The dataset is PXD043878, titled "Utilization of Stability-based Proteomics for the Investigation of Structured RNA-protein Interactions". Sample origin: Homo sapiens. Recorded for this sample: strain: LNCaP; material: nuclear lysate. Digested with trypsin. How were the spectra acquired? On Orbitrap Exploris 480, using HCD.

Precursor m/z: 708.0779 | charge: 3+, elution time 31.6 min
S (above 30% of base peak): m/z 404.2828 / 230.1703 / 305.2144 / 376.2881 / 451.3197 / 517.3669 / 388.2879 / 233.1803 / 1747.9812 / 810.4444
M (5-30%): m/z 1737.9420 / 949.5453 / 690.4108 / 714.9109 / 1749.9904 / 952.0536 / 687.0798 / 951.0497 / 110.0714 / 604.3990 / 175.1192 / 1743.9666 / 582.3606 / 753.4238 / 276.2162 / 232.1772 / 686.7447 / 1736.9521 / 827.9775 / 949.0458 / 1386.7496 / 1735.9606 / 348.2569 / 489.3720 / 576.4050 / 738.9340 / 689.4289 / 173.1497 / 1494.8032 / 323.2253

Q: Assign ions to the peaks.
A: 404.2828 is b1, 305.2144 is intact tag, 376.2881 is a1, 451.3197 is y1, 517.3669 is b2, 810.4444 is y5, 687.0798 is precursor-CH4SO^3+ isotope, 604.3990 is b3, 582.3606 is y2, 753.4238 is y4, 686.7447 is precursor-CH4SO^3+, 489.3720 is a2, 576.4050 is a3

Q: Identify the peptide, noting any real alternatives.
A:
  [TMTpro]-VISM[Oxidation]EK[TMTpro]GGNMK[TMTpro], probability 99%

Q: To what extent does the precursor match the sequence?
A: From the calculated m/z, 708.0775, an error of +0.5 ppm follows.

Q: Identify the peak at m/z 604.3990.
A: It is b3 at m/z 604.3990: the first 3 residues (VIS), charge 1+.

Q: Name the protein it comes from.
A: Creatine kinase S-type, mitochondrial (CKMT2, P17540), residues 271 to 281 (other genes whose proteins hold it: 2).